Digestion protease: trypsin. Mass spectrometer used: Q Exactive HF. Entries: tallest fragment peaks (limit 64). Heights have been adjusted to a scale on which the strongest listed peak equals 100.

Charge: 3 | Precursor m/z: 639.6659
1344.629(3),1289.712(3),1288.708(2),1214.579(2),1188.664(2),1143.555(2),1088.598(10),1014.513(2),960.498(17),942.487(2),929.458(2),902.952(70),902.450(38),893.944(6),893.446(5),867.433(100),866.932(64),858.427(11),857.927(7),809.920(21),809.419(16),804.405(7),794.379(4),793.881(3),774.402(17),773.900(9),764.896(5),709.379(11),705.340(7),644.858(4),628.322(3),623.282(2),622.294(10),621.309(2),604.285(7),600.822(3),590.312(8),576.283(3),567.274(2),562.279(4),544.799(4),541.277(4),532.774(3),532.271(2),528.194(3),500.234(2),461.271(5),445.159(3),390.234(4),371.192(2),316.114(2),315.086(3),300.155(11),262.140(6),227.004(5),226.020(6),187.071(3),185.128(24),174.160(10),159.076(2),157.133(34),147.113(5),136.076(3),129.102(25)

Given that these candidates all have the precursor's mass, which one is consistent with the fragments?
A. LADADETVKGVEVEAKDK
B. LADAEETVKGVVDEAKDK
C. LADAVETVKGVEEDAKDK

Option B. Counting the matched b and y ions gives 12 for A, 22 for B and 12 for C.

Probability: 99%
Peak identities:
ion	m/z
y1-H2O	129.102
y1	147.113
a2	157.133
AD-CO internal	159.076
b2	185.128
AD internal	187.071
y2	262.140
b3	300.155
DAE internal	316.114
b4	371.192
y3	390.234
DAEE internal	445.159
y4	461.271
b5	500.234
y10^2	544.799
y5	590.312
y12^2	644.858
y6	705.340
y13^2	709.379
y14-H2O^2	764.896
y14^2	773.900
y14^2 M+1	774.402
y7	804.405
y15^2	809.419
y15^2 M+1	809.920
y16-H2O^2	857.927
y16-H2O^2 M+1	858.427
y16^2	866.932
y16^2 M+1	867.433
y17-H2O^2	893.446
y17-NH3^2	893.944
y17^2	902.450
y17^2 M+1	902.952
y9-H2O	942.487
y9	960.498
b10	1014.513
y10	1088.598
y12	1288.708
y12 M+1	1289.712